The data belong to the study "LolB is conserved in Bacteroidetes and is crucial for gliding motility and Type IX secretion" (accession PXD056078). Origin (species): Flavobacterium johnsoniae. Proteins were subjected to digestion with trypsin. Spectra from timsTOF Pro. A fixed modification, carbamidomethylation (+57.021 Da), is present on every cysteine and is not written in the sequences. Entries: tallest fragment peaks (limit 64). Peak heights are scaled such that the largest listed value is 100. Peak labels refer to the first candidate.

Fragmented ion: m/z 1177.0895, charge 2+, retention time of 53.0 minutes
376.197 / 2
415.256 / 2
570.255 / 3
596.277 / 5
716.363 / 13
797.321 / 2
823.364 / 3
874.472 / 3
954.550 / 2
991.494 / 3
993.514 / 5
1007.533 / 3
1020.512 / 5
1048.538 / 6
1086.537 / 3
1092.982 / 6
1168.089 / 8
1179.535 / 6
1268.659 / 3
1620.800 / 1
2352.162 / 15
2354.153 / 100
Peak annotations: y7+ 716.363, precursor-H2O++ 1168.089, b9+ 1086.537, y9+ 991.494, b13-NH3+ 1620.800
Call: MQTQNIIEQYIFQGNLDAAR
Assignment confidence: tentative, 60%
Lower-ranked matches: anything else [tentative, 40%]